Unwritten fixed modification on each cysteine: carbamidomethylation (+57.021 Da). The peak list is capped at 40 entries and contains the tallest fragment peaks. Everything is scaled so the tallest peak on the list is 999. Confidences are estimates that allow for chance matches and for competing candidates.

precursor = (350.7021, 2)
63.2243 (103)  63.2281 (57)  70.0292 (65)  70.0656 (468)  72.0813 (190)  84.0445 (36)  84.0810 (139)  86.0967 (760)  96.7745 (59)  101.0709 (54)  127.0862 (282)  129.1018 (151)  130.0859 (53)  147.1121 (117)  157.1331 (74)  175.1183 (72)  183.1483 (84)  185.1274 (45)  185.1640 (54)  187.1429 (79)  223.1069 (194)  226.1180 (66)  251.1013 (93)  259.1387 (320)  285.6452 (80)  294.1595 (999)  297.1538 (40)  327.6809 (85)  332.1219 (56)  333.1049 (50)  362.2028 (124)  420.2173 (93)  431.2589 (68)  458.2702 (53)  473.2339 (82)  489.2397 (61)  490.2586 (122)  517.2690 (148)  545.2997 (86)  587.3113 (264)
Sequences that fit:
1) LPQASGK: 0.98
Modified residues: none
Chemical formula: C30H53N9O10
Theoretical neutral mass: 699.3915 Da
Share of listed intensity explained: 60%
Residues whose order the peaks leave open: A4-G6
Peak identities: 70.0656 imm. P, 84.0445 imm. Q-NH3, 84.0810 imm. K-NH3, 86.0967 imm. L/I, 101.0709 imm. Q, 129.1018 y1-H2O, 130.0859 y1-NH3, 147.1121 y1, 183.1483 a2, 226.1180 int(PQ), 285.6452 y6-NH3 2+, 294.1595 y6 2+, 297.1538 int(PQA), 362.2028 y4, 473.2339 y5-NH3, 490.2586 y5, 587.3113 y6

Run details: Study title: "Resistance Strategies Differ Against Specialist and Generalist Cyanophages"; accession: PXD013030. Recorded for this sample: organism: Synechococcus; treatment: cyanophage infection. The enzyme used for digestion was trypsin. Mass spectrometer: Q Exactive. Fragmentation method: HCD.